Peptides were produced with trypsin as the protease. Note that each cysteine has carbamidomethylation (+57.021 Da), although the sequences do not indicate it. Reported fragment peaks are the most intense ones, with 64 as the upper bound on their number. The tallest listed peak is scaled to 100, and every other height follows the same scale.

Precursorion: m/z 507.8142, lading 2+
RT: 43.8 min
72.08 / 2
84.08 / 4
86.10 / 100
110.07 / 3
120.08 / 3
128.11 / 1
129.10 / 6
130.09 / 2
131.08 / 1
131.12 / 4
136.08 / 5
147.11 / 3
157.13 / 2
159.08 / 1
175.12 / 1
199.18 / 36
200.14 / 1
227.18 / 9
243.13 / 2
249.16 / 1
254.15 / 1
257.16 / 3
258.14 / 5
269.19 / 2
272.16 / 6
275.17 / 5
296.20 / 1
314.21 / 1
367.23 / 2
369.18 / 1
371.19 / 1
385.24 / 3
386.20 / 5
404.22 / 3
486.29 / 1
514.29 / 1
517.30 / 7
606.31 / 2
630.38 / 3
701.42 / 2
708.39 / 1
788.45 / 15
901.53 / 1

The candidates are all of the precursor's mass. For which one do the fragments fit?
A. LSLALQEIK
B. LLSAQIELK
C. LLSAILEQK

C
Number of matched b and y ions: 7 for A, 8 for B and 11 for C.

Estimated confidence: confident, 99%
Peak labels: 86.10 is imm. L/I, 199.18 is a2, 788.45 is y7, 227.18 is b2, 517.30 is y4, 129.10 is y1-H2O, 272.16 is int(LSA), 275.17 is y2, 258.14 is y2-NH3, 386.20 is y3-H2O, 84.08 is imm. K-NH3, 630.38 is y5, 385.24 is b4, 147.11 is y1, 257.16 is y2-H2O, 404.22 is y3, 701.42 is y6, 130.09 is y1-NH3, 367.23 is b4-H2O, 243.13 is int(LE), 901.53 is y8, 314.21 is b3, 254.15 is int(LSA-H2O), 371.19 is int(LEQ), 131.08 is int(SA-CO), 159.08 is int(SA), 296.20 is b3-H2O